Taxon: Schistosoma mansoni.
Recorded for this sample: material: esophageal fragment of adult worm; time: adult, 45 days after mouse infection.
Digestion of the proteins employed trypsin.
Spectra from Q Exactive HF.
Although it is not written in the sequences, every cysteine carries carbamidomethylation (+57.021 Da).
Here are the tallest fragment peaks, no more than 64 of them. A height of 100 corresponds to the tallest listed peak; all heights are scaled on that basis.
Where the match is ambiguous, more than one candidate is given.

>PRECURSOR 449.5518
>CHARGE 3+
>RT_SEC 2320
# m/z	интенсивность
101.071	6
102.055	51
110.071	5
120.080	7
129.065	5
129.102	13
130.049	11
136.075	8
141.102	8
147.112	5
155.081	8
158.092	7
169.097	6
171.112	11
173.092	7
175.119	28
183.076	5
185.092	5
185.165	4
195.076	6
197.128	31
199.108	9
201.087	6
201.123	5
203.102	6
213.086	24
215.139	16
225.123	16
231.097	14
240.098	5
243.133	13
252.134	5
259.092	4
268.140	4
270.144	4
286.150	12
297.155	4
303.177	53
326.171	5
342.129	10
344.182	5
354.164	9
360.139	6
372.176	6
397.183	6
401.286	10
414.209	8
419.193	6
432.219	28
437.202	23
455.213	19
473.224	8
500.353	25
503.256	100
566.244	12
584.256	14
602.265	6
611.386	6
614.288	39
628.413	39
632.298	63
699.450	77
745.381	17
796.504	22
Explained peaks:
- 503.26: y4
- 632.30: y5
- 303.18: y2
- 102.06: a1
- 614.29: y5-H2O
- 175.12: y1
- 432.22: y3
- 213.09: ET-H2O internal
- 455.21: b4-H2O
- 745.38: y6
- 225.12: b2-H2O
- 215.14: a2
- 231.10: ET internal
- 584.26: b5-H2O
- 243.13: b2
- 286.15: y2-NH3
- 342.13: ETE-H2O internal
- 354.16: b3-H2O
- 414.21: y3-H2O
- 473.22: b4
- 173.09: EA-CO internal
- 158.09: y1-NH3
- 101.07: imm(Q)
- 201.09: EA internal
- 360.14: ETE internal
- 372.18: b3
- 602.27: b5
- 203.10: ET-CO internal
- 252.13: y4^2
- 183.08: EA-H2O internal
- 344.18: a3
Leading candidate: ELETELEAEQR (0.99)
PTMs: none; Elemental formula: C55H91N15O24; Precursor mass error: -1.9 ppm; Share of listed intensity explained: 60%; Backbone bonds with an ion: 9 of 10
Further peaks fit a co-eluting peptide: TPAQVLLR (2+, m/z 449.28): b2 199.11, b3 270.14, y3 401.29, y4 500.35, y5 628.41, y6 699.45, y7 796.50